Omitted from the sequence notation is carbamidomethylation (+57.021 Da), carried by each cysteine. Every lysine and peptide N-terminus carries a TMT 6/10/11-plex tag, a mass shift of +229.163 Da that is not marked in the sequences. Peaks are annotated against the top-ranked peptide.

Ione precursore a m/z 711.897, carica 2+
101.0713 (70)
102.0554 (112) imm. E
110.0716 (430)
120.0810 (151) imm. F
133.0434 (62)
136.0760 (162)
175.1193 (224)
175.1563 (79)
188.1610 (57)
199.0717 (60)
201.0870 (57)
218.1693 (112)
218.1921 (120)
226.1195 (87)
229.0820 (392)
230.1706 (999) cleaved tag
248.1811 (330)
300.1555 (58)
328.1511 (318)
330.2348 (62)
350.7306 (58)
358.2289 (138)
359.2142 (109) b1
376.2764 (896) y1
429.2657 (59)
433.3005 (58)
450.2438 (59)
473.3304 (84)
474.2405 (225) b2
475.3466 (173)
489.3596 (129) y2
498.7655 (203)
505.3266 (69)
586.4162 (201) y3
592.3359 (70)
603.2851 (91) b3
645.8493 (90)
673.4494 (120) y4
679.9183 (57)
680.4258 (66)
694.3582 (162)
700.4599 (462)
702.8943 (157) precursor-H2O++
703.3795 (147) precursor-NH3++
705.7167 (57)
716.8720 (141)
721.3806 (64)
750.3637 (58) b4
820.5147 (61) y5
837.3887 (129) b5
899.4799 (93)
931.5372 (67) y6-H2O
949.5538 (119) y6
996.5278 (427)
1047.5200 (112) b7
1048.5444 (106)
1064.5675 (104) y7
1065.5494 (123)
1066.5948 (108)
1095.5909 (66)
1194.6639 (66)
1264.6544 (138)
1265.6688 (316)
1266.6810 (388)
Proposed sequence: EDEFSPLK
Certainty: 99%
Mods: only the fixed ones
Elemental formula: C59[13C]8H105N11[15N]2O20
Calculated mass: 1421.7808 Da
Share of listed intensity explained: 38%
Cleavages seen: 7 of 7
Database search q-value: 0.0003
Neutral mass: 1421.779 Da

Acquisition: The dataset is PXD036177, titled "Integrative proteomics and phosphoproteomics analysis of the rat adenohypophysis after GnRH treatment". The specimen is from Rattus norvegicus. Sample details: material: adenohypophysis; multiplexed conditions: negative control and GnRH (gonadorelin) treated. The sample was digested using trypsin. Fragment spectra were generated by HCD and measured on Q Exactive HF.